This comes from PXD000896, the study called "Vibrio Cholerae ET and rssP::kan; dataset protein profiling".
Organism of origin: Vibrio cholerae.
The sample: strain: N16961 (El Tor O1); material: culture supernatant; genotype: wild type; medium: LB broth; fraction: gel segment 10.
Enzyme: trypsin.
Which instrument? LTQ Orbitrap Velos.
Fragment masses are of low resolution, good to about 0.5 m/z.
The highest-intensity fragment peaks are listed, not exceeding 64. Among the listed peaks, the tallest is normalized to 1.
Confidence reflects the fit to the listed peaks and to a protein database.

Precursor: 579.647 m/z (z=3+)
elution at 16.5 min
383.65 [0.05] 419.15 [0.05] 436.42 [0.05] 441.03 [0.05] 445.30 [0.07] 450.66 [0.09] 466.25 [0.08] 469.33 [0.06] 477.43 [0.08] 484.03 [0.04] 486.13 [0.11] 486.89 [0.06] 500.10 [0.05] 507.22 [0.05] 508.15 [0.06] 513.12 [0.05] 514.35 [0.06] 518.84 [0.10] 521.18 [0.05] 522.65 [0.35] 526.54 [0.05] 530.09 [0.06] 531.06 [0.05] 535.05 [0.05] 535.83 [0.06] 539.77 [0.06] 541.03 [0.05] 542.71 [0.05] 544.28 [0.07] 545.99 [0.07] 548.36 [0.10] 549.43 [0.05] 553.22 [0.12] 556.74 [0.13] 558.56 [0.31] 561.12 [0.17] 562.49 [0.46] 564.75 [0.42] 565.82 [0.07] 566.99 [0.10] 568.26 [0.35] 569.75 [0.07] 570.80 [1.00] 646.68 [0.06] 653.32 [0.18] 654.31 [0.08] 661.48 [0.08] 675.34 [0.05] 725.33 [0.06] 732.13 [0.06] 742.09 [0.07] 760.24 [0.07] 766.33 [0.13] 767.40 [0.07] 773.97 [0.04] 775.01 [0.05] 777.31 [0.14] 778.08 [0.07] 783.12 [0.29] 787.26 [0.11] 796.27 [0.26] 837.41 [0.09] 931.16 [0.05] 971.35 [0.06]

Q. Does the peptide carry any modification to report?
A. No, there is none to report.

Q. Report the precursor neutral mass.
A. 1735.919 Da, found by subtracting 1.00728 from the m/z and multiplying the difference by 3.

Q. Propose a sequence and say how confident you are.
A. TADKNEQLAIAHGIQK
ID confidence: firm, 99%
Could also be: none

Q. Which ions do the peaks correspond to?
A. [(445.30, "y4"), (653.32, "y6"), (766.33, "y7"), (837.41, "y8"), (661.48, "y12(2+)"), (783.12, "y14(2+)"), (522.65, "y14(3+)"), (530.09, "b5"), (787.26, "b7"), (971.35, "b9"), (486.13, "b9(2+)"), (796.27, "b15(2+)"), (477.43, "b9-H2O(2+)"), (450.66, "b8(2+) or b13(3+)"), (654.31, "y6 iso1"), (767.40, "y7 iso1")]

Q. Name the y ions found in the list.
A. y4, y6, y7, y8, y12 and y14.

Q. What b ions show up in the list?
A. b5, b7, b9 and b15.

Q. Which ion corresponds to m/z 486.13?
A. Identity of m/z 486.13: b9(2+) - the first 9 residues (TADKNEQLA), charge 2+.